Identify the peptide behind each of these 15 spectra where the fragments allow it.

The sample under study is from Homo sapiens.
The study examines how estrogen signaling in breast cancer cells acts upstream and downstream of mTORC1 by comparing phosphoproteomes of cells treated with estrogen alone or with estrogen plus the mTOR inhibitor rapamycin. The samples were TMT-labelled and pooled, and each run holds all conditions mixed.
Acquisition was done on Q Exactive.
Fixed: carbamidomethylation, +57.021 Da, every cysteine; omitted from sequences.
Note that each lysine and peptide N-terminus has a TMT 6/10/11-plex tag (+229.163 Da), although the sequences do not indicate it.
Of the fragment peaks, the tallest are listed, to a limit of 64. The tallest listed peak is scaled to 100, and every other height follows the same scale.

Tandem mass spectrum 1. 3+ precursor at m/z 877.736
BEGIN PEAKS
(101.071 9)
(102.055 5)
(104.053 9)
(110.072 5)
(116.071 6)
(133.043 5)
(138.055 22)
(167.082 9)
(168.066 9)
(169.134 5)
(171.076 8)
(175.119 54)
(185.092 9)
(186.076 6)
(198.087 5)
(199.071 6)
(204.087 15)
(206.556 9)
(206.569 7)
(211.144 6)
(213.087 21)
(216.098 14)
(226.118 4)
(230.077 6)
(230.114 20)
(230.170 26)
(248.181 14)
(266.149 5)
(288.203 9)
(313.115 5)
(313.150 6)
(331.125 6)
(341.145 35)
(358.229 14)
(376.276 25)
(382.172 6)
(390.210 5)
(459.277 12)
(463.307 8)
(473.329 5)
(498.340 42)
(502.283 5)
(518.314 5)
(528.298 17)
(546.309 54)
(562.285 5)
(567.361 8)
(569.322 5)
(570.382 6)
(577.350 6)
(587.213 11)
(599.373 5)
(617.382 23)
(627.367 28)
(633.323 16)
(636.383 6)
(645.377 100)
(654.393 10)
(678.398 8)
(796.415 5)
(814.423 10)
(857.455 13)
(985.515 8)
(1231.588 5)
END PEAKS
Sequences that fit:
  QTSVPDQMDNTSSVCSS[+79.9663]PLIR (0.95)
Calculated monoisotopic mass: 2630.1920 Da; Protein's organism: Homo sapiens; Precursor neutral mass: 2630.186 Da
Peaks accounted for:
  175.119 y1 +R
  288.203 y2 +I
  498.340 y4 +PL
  358.229 b1 +Q
  459.277 b2 +T
  546.309 b3 +S
  645.377 b4 +V
  857.455 b6 +PD
  985.515 b7 +Q
  1231.588 b9 +MD
  567.361 y5-H3PO4
  654.393 y6-H3PO4
  814.423 y7-H3PO4
  528.298 b3-H2O
  627.367 b4-H2O
  518.314 a3
  617.382 a4
  185.092 int(PD-CO)
  198.087 int(NT-H2O)
  211.144 int(PL)
  213.087 int(PD)
  216.098 int(NT)
  230.077 int(DN)
  313.115 int(DNT-H2O)
  331.125 int(DNT)
  341.145 int(PDQ)
  587.213 int(PDQMD)
  101.071 imm(Q)
  104.053 imm(M)
  133.043 imm(C(cam))
  230.170 cleaved tag

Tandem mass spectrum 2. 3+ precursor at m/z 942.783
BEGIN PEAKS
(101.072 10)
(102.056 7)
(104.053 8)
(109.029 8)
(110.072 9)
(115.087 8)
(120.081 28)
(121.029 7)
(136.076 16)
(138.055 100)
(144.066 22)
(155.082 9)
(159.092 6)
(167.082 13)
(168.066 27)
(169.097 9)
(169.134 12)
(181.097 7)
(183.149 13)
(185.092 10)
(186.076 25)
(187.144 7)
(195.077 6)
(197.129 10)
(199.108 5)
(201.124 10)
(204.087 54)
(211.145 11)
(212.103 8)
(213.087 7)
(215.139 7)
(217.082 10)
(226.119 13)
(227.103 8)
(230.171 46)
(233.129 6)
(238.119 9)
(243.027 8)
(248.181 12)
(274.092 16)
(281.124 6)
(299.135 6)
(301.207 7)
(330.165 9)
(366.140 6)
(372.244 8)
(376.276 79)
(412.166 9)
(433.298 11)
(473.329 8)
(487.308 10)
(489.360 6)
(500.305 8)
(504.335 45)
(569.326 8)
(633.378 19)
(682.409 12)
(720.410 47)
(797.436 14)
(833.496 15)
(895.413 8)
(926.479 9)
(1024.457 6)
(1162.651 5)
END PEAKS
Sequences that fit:
  AAQS[+79.9663]LDEMS[+79.9663]QTITDLLSEQK (0.70)
  AAQS[+79.9663]LDEMSQT[+79.9663]ITDLLSEQK (0.25)
The site of the modification is ambiguous.
Protein's organism: Homo sapiens; Precursor neutral mass: 2825.327 Da
Peaks accounted for under the best match:
  376.276 y1 +K
  504.335 y2 +Q
  633.378 y3 +E
  720.410 y4 +S
  833.496 y5 +L
  1162.651 y8 +TDL
  301.207 b1 +A
  372.244 b2 +A
  500.305 b3 +Q
  895.413 b6 +S[+79.9663]LD
  1024.457 b7 +E
  487.308 y2-NH3
  569.326 b4-H3PO4
  682.409 b5-H3PO4
  797.436 b6-H3PO4
  926.479 b7-H3PO4
  330.165 int(ITD)
  101.072 imm(Q)
  102.056 imm(E)
  104.053 imm(M)
  230.171 cleaved tag

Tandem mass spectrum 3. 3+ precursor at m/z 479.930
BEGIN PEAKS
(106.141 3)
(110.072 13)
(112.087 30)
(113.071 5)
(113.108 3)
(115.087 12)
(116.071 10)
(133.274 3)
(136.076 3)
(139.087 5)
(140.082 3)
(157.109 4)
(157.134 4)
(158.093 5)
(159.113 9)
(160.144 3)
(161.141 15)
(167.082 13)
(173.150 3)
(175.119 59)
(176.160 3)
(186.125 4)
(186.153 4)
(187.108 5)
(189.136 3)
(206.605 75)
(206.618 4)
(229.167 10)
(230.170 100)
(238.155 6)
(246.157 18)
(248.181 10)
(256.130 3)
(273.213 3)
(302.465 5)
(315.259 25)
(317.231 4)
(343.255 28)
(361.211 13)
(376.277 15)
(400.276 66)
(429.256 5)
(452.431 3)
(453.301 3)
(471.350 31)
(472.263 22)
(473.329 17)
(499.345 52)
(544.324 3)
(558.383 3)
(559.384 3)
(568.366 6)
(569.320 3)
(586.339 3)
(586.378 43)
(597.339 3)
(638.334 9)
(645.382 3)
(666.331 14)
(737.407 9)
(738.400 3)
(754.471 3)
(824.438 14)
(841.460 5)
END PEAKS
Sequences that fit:
  LGVSVS[+79.9663]PSRAR (0.85)
  LGVS[+79.9663]VSPSRAR (0.10)
The site of the modification is ambiguous.
Calculated monoisotopic mass: 1436.7704 Da; Protein's organism: Homo sapiens; Precursor neutral mass: 1436.768 Da
Peaks accounted for under the best match:
  175.119 y1 +R
  246.157 y2 +A
  586.339 y5 +PSR
  343.255 b1 +L
  400.276 b2 +G
  499.345 b3 +V
  586.378 b4 +S
  157.109 y1-H2O
  158.093 y1-NH3
  472.263 y4-NH3
  569.320 y5-NH3
  841.460 y8-H3PO4
  568.366 b4-H2O
  754.471 b6-H3PO4
  315.259 a1
  471.350 a3
  558.383 a4
  159.113 int(VS-CO)
  187.108 int(VS)
  112.087 imm(R-NH3)
  230.170 cleaved tag

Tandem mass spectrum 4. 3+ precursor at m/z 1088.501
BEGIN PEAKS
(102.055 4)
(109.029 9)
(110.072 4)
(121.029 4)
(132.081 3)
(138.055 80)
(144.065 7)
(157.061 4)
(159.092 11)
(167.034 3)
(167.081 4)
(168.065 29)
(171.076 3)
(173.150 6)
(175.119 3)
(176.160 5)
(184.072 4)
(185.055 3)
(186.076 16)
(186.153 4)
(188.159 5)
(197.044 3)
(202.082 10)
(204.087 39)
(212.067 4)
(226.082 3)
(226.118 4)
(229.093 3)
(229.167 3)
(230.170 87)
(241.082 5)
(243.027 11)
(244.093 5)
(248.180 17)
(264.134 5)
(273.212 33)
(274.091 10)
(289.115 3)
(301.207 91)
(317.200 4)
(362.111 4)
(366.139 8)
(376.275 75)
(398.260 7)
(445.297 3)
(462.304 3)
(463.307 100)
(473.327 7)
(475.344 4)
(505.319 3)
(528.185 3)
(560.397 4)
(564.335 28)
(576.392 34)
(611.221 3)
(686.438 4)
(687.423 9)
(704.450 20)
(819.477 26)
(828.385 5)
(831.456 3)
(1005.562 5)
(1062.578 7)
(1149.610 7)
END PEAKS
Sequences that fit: no peptide assigned
Precursor neutral mass: 3262.481 Da

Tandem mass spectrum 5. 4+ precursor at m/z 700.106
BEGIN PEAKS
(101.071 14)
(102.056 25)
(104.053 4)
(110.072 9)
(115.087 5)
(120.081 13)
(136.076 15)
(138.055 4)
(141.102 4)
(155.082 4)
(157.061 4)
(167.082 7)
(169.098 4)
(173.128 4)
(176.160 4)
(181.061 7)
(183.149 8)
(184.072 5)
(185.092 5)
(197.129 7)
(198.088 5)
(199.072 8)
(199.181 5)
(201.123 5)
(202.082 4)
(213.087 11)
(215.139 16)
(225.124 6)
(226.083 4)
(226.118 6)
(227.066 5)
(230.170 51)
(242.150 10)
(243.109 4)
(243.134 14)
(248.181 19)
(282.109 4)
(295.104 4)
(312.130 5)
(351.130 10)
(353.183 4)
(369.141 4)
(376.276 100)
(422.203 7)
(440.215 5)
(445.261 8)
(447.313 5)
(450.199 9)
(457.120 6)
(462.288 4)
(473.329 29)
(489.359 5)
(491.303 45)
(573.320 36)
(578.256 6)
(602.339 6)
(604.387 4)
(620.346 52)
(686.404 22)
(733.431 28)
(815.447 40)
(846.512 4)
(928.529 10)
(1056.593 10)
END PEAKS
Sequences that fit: no peptide assigned
Precursor neutral mass: 2796.395 Da

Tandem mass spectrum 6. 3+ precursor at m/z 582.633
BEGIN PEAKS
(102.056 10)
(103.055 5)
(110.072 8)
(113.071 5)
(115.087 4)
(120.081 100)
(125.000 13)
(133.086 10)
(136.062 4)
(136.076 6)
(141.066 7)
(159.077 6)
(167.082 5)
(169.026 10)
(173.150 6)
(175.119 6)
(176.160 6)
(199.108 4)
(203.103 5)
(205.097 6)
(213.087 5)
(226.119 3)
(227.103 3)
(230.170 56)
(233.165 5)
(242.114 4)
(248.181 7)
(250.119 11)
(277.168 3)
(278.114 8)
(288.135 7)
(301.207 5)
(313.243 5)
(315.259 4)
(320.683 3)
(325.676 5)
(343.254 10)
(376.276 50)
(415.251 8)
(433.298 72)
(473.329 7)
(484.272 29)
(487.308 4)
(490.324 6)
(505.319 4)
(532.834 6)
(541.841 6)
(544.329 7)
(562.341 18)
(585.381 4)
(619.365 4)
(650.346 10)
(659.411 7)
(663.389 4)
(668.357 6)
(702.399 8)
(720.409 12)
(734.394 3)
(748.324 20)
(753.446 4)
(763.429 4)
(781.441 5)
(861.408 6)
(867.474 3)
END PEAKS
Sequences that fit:
  ANS[+79.9663]PSLFGTEGK (0.99)
Calculated monoisotopic mass: 1744.8803 Da; Protein's organism: Homo sapiens; Precursor neutral mass: 1744.877 Da
Peaks accounted for:
  376.276 y1 +K
  433.298 y2 +G
  562.341 y3 +E
  663.389 y4 +T
  720.409 y5 +G
  867.474 y6 +F
  301.207 b1 +A
  415.251 b2 +N
  544.329 y3-H2O
  702.399 y5-H2O
  484.272 b3-H3PO4
  668.357 b5-H3PO4
  748.324 b5-H2O
  781.441 b6-H3PO4
  861.408 b6-H2O
  141.066 int(GT-H2O)
  159.077 int(GT)
  205.097 int(FG)
  102.056 imm(E)
  120.081 imm(F)
  230.170 cleaved tag

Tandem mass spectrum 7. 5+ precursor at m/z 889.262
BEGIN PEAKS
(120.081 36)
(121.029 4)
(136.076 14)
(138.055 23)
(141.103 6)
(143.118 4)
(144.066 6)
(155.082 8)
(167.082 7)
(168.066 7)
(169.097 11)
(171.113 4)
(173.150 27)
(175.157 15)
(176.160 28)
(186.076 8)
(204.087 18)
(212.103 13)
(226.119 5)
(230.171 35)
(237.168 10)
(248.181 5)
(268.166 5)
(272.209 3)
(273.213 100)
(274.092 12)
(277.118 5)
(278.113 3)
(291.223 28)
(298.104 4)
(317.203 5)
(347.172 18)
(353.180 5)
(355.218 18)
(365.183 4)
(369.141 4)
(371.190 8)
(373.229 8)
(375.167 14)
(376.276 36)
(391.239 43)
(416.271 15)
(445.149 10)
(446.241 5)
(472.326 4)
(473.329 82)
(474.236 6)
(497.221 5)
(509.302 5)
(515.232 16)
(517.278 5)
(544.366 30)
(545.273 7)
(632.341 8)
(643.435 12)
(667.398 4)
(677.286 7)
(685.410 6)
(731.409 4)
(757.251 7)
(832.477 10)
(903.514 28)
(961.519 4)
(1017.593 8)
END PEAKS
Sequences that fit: unknown
Precursor neutral mass: 4441.274 Da

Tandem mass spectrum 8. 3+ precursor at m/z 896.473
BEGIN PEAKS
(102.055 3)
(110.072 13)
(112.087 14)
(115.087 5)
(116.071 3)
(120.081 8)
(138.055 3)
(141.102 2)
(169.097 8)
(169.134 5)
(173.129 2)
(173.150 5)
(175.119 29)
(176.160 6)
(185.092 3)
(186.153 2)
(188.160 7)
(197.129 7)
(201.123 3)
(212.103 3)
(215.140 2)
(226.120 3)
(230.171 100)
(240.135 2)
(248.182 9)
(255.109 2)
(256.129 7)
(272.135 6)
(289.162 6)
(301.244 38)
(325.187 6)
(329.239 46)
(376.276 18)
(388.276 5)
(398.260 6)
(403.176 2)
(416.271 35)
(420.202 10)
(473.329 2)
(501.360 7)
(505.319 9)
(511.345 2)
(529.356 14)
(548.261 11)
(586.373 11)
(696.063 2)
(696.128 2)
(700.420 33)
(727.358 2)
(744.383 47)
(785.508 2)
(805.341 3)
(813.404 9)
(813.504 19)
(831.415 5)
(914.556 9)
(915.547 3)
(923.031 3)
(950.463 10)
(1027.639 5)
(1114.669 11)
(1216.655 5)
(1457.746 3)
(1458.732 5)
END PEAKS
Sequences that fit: no reliable match
Precursor neutral mass: 2686.397 Da

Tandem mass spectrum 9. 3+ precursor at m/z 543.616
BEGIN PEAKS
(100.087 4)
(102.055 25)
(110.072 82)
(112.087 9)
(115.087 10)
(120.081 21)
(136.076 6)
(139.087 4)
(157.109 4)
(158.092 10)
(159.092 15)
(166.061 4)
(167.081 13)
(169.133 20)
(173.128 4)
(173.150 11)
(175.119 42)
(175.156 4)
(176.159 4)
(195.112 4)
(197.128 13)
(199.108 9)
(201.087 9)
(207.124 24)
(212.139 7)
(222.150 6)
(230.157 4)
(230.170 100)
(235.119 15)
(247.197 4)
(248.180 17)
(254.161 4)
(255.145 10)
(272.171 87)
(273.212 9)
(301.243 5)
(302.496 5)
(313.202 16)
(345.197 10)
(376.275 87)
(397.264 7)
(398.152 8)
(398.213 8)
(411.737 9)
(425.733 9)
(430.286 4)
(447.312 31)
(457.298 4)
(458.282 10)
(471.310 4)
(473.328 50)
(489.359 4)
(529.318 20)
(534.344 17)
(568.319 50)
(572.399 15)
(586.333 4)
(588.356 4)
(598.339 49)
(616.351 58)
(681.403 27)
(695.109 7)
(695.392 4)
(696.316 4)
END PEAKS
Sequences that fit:
  DLASPHLGLGS[+79.9663]PR (0.99)
Calculated monoisotopic mass: 1627.8286 Da; Protein's organism: Homo sapiens; Precursor neutral mass: 1627.826 Da
Peaks accounted for:
  175.119 y1 +R
  272.171 y2 +P
  345.197 b1 +D
  458.282 b2 +L
  529.318 b3 +A
  616.351 b4 +S
  425.733 b6^2+ +PH
  157.109 y1-H2O
  158.092 y1-NH3
  254.161 y2-H2O
  255.145 y2-NH3
  398.213 y4-H3PO4
  568.319 y6-H3PO4
  681.403 y7-H3PO4
  598.339 b4-H2O
  695.392 b5-H2O
  430.286 a2
  588.356 a4
  207.124 int(PH-CO)
  235.119 int(PH)
  110.072 imm(H)
  112.087 imm(R-NH3)
  230.170 cleaved tag

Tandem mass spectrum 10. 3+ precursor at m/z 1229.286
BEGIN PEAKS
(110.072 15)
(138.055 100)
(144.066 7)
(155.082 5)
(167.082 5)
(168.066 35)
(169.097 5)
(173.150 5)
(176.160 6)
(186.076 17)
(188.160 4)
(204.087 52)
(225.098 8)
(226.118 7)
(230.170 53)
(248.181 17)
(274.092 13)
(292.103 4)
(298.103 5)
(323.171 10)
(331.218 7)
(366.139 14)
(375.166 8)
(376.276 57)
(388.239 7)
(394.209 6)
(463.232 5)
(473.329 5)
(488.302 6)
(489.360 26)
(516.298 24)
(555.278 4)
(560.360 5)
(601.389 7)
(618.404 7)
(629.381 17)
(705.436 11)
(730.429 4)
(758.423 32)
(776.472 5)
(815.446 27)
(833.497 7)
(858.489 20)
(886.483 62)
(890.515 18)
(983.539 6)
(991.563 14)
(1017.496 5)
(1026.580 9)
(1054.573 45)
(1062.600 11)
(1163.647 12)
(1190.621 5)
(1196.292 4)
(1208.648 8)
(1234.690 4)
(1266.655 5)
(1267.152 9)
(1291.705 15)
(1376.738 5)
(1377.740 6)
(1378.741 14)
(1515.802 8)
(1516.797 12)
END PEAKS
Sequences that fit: none found
Precursor neutral mass: 3684.836 Da

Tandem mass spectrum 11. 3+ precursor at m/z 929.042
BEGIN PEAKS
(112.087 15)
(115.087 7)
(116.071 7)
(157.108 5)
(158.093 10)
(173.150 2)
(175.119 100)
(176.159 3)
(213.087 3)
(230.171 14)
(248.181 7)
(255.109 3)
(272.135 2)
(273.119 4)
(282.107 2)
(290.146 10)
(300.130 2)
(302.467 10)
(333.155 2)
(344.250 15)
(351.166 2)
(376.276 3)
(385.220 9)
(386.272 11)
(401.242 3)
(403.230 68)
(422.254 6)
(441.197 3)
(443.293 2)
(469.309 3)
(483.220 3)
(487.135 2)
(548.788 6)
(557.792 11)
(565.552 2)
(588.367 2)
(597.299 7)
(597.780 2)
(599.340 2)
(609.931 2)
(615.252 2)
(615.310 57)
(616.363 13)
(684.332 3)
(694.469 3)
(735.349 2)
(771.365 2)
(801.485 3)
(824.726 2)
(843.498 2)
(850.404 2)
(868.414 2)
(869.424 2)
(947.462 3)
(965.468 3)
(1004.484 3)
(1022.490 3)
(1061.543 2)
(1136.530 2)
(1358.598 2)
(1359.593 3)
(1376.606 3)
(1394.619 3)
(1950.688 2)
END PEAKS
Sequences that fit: not identified
Precursor neutral mass: 2784.104 Da

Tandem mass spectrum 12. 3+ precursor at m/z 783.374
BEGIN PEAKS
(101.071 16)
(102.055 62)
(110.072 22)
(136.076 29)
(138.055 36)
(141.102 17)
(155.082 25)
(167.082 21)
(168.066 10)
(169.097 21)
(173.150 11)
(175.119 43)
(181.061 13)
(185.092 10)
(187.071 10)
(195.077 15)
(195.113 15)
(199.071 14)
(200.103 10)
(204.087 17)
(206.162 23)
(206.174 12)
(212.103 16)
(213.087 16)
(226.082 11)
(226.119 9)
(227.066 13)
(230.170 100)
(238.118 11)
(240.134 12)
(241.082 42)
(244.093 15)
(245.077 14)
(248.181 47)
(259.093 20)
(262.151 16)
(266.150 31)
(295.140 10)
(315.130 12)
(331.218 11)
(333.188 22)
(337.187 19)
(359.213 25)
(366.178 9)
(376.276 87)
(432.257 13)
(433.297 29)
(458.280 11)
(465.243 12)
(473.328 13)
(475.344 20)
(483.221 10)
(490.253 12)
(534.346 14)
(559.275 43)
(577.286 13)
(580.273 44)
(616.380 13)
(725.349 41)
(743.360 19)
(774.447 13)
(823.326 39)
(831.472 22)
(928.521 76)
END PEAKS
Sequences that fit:
  EMSPS[+79.9663]PPAAQDPGGTALVSAR (0.55)
  EMS[+79.9663]PSPPAAQDPGGTALVSAR (0.45)
The site of the modification is ambiguous.
Protein's organism: Homo sapiens; Precursor neutral mass: 2347.100 Da
Peaks accounted for under the best match:
  175.119 y1 +R
  333.188 y3 +SA
  432.257 y4 +V
  616.380 y6 +AL
  774.447 y8 +GT
  831.472 y9 +G
  928.521 y10 +P
  359.213 b1 +E
  490.253 b2 +M
  577.286 b3 +S
  559.275 b3-H2O
  743.360 b5-H3PO4
  823.326 b5-H2O
  331.218 a1
  212.103 int(PGG)
  240.134 int(PAA)
  266.150 int(PPA)
  315.130 int(AQD)
  337.187 int(PPAA)
  465.243 int(PPAAQ)
  483.221 int(PAAQD)
  580.273 int(PPAAQD)
  101.071 imm(Q)
  102.055 imm(E)
  230.170 cleaved tag

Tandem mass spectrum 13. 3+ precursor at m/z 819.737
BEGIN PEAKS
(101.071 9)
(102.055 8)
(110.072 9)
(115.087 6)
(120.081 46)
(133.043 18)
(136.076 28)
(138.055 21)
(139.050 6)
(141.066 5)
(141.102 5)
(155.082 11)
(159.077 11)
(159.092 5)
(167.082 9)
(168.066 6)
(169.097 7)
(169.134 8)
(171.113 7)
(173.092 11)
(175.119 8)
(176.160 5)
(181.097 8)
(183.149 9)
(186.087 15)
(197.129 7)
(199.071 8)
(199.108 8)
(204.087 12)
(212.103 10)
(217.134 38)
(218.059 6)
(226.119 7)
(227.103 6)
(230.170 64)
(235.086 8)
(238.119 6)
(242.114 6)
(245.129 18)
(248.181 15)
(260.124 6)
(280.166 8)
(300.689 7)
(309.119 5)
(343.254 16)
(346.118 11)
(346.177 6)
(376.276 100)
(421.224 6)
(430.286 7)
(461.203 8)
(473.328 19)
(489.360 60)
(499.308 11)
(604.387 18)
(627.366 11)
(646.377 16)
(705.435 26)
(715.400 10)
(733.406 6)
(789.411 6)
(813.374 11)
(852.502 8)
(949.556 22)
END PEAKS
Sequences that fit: none found
Precursor neutral mass: 2456.189 Da

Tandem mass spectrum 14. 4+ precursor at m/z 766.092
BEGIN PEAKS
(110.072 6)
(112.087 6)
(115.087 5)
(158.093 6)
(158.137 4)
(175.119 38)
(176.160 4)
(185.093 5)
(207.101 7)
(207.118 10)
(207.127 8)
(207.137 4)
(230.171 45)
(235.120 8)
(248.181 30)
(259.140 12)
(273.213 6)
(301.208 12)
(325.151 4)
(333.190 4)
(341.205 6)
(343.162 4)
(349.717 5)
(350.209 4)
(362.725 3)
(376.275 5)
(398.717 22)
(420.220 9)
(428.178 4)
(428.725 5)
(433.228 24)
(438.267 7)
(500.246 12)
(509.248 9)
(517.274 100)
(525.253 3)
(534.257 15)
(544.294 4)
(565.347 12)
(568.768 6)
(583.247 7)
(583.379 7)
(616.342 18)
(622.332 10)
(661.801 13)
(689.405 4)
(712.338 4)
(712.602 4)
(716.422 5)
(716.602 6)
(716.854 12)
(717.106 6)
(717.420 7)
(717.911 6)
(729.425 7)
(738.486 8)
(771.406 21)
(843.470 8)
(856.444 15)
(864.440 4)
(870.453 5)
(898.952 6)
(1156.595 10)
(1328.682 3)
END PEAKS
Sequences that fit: unidentified
Precursor neutral mass: 3060.339 Da

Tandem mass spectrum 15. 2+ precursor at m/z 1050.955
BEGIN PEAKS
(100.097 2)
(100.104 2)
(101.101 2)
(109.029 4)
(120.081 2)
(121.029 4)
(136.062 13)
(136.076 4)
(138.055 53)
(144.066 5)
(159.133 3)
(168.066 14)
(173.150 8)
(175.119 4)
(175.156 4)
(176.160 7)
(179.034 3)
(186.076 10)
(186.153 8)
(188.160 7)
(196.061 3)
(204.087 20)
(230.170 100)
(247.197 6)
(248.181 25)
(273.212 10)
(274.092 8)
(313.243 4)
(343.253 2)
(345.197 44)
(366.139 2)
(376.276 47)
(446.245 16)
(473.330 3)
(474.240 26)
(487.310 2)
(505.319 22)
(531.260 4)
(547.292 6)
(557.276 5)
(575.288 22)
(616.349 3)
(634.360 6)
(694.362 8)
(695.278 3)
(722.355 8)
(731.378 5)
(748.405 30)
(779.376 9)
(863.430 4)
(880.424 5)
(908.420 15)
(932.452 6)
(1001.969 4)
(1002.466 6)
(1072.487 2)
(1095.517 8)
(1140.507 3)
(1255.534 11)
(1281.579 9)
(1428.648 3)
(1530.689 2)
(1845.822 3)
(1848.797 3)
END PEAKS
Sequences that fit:
  DETFGEYS[+79.9663]DNEEK (0.99)
Calculated monoisotopic mass: 2099.8978 Da; Precursor neutral mass: 2099.895 Da
Peaks accounted for:
  376.276 y1 +K
  505.319 y2 +E
  634.360 y3 +E
  748.405 y4 +N
  863.430 y5 +D
  345.197 b1 +D
  474.240 b2 +E
  575.288 b3 +T
  722.355 b4 +F
  779.376 b5 +G
  908.420 b6 +E
  487.310 y2-H2O
  616.349 y3-H2O
  731.378 y4-NH3
  932.452 y6-H3PO4
  1095.517 y7-H3PO4
  1281.579 y9-H3PO4
  1428.648 y10-H3PO4
  557.276 b3-H2O
  1140.507 b8-H3PO4
  1255.534 b9-H3PO4
  446.245 a2
  547.292 a3
  694.362 a4
  880.424 a6
  1001.969 precursor-H3PO4^2+
  120.081 imm(F)
  136.076 imm(Y)
  230.170 cleaved tag
  1002.466 precursor-H3PO4^2+ isotope